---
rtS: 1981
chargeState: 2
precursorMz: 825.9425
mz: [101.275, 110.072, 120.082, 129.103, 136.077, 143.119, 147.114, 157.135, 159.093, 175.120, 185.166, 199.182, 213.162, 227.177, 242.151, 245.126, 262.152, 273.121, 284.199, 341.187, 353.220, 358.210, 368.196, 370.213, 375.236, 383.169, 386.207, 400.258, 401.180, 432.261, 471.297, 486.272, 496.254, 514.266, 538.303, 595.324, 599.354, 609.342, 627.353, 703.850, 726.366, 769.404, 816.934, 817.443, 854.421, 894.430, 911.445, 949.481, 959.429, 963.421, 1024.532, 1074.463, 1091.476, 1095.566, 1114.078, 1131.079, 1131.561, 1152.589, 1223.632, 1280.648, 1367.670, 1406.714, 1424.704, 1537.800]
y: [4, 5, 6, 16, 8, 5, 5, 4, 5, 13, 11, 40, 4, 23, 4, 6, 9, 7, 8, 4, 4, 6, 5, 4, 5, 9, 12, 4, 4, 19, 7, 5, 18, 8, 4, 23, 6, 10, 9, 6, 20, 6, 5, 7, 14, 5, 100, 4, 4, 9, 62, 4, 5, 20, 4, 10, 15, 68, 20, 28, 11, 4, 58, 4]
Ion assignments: 175.120 [y1 +R], 262.152 [y2 +S], 375.236 [y3 +L], 432.261 [y4 +G], 595.324 [y5 +Y], 726.366 [y6 +M], 854.421 [y7 +Q], 911.445 [y8 +G], 1024.532 [y9 +L], 1095.566 [y10 +A], 1152.589 [y11 +G], 1223.632 [y12 +A], 1280.648 [y13 +G], 1367.670 [y14 +S], 1424.704 [y15 +G], 1537.800 [y16 +L], 769.404 [y16++], 227.177 [b2 +IL], 284.199 [b3 +G], 627.353 [b8], 245.126 [y2-NH3], 358.210 [y3-NH3], 894.430 [y8-NH3], 1406.714 [y15-H2O], 703.850 [y15-H2O++], 353.220 [b4-H2O], 538.303 [b7-H2O], 609.342 [b8-H2O], 199.182 [a2], 599.354 [a8], 816.934 [p-H2O++], 242.151 [int(GAL)], 273.121 [int(GSGA)], 370.213 [int(ALGQ)], 136.077 [immonium Y], 817.443 [p-H2O++ isotope]
Assignment: ILGSGAGALGQMYGLSR [99%]
Elemental formula: C71H119N21O22S
Calculated monoisotopic mass: 1649.8559 Da
Precursor error: +8.8 ppm
Explained intensity: 77%
Bonds covered: 16 of 16
Protein: Aldehyde ferredoxin oxidoreductase (C3Y92_00790, A0A4V0YQC8)
Protein positions: 392-408
Residues the ladder does not order: none

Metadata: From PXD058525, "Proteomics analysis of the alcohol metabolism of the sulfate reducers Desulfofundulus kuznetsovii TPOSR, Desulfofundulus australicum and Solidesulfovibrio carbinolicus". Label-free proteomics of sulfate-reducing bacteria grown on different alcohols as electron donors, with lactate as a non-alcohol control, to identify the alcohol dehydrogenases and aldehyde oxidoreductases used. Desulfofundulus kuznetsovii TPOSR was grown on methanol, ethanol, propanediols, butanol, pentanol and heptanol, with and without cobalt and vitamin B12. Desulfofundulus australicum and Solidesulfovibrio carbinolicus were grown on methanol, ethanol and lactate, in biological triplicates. Conditions of this sample: material: cells; genotype: wild type; treatment: electron donor: methanol; dose: 20 mM; medium: sulfate basal medium with cobalt and vitamin B12; time: mid-exponential phase. The digesting enzyme was trypsin. Setup: Orbitrap Exploris 480, HCD.